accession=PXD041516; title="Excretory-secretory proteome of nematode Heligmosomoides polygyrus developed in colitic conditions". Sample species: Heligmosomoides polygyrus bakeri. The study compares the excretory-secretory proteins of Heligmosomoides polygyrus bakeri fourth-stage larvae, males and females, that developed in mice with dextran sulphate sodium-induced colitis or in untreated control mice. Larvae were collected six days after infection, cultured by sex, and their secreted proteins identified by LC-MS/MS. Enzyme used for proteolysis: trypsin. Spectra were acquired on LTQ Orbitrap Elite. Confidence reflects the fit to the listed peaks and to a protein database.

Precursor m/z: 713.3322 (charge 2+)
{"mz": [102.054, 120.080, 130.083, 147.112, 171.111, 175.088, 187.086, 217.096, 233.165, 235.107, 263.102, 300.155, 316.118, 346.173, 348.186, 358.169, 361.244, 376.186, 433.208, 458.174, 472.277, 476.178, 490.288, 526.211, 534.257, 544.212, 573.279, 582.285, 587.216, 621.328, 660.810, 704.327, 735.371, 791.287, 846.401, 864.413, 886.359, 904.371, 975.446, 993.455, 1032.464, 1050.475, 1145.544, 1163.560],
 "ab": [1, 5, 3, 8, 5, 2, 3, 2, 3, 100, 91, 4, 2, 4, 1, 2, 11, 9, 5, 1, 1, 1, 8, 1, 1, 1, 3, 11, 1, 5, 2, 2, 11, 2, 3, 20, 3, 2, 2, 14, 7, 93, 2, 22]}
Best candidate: DFLGEENMETIK
Assignment confidence: high, 99%
Modifications: none
Formula: C61H96N14O23S
Precursor error: +0.4 ppm
Share of listed intensity explained: 92%
Organism: Heligmosomoides polygyrus
Order not shown by the fragments: D1-F2, T10-I11
Peaks accounted for: {"235.107": "a2+", "1050.475": "y9+", "263.102": "b2+", "1163.560": "y10+", "864.413": "y7+", "993.455": "y8+", "735.371": "y6+", "361.244": "y3+", "582.285": "y10++", "376.186": "b3+", "147.112": "y1+", "490.288": "y4+", "1032.464": "y9-H2O+", "621.328": "y5+", "171.111": "int. LG", "433.208": "b4+", "120.080": "F immonium", "300.155": "int. LGE", "573.279": "y10-H2O++", "846.401": "y7-H2O+", "704.327": "precursor-H2O++", "975.446": "y8-H2O+", "1145.544": "y10-H2O+", "472.277": "y4-H2O+", "102.054": "E immonium", "476.178": "int. NMET"}